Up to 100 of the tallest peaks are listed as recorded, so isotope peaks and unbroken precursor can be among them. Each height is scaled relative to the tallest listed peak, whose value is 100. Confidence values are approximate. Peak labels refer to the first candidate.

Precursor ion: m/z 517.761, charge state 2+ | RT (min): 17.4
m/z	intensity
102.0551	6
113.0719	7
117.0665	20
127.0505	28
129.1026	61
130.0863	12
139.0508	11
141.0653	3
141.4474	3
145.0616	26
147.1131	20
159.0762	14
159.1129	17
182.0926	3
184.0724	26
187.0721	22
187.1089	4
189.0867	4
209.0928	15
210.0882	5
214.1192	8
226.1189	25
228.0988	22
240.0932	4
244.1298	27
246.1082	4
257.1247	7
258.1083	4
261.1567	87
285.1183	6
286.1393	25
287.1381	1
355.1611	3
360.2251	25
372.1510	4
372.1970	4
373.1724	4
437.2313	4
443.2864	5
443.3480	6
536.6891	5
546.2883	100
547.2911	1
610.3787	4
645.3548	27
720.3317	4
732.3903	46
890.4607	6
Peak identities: 147.1131 [y1], 261.1567 [y2], 360.2251 [y3], 546.2883 [y5], 645.3548 [y6], 732.3903 [y7], 890.4607 [y9], 145.0616 [b2], 129.1026 [y1-H2O], 130.0863 [y1-NH3], 244.1298 [y2-NH3], 127.0505 [b2-H2O], 184.0724 [b3-H2O], 285.1183 [b4-H2O], 372.1510 [b5-H2O], 117.0665 [a2], 141.0653 [internal GT-H2O], 159.0762 [internal GT], 159.1129 [internal SV-CO], 187.0721 [internal GE], 187.1089 [internal SV], 189.0867 [internal TS], 214.1192 [internal VN], 228.0988 [internal SGT-H2O], 246.1082 [internal SGT], 286.1393 [internal VGE], 373.1724 [internal SVGE], 102.0551 [immonium E], 547.2911 [y5 isotope]
Proposed sequence: GSGTSVGEVNK - 60% or GSGTSVADVNK - 40%
The evidence is split between these peptides.

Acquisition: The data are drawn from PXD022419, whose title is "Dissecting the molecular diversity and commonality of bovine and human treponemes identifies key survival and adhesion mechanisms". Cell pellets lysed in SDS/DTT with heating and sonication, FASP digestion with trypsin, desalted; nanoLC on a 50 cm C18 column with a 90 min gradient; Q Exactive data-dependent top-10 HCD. Digest: trypsin. The measurements were made on Q Exactive.